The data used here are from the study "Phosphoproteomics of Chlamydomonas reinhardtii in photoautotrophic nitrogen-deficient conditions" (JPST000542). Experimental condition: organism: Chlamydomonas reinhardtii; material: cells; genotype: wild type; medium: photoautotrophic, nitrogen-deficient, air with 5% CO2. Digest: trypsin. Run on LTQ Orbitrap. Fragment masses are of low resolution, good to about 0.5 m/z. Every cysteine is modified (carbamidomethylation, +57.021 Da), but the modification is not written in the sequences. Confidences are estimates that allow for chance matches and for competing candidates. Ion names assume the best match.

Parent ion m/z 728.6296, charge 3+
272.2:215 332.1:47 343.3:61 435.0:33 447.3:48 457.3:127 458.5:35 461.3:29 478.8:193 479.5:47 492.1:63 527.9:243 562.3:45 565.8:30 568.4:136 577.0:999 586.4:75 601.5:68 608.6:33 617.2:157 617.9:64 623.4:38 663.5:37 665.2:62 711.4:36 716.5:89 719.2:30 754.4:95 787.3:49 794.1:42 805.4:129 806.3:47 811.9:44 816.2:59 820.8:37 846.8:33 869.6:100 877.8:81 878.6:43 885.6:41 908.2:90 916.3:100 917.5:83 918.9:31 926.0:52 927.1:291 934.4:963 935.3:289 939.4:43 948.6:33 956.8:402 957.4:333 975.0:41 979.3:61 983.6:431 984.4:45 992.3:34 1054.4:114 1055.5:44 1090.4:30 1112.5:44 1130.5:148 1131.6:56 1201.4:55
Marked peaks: 577.0 [y11-H3PO4^2 or y10^2] | 934.4 [b9] | 983.6 [y18^2] | 956.8 [b18^2 or b19-H3PO4^2] | 927.1 [y17^2] | 935.3 [b9 M+1] | 527.9 [y9^2] | 272.2 [y2] | 478.8 [y9-H3PO4^2] | 1130.5 [b11] | 568.4 [y5-H2O or y10-H2O^2] | 805.4 [b8] | 457.3 [y4] | 1054.4 [y9] | 869.6 [y16^2] | 754.4 [y14^2] | 908.2 [b18-H3PO4^2] | 877.8 [y17-H3PO4^2] | 586.4 [y5] | 601.5 [b12^2] | 343.3 [y3] | 1131.6 [b11 M+1] | 447.3 [b4] | 806.3 [b8 M+1] | 562.3 [b5] | 1112.5 [b11-H2O] | 811.9 [y15^2] | 885.6 [y8-H3PO4] | 458.5 [y4 M+1] | 565.8 [b11^2]
Peptide: AFIDDDGAEPVAS[+79.9663]DDENAPR
Est. probability: 0.99
Calculated monoisotopic mass: 2182.8692 Da; Error: -1.0 ppm; Intensity explained: 74%; Bonds covered: 13 of 19; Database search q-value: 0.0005; Measured neutral mass: 2182.867 Da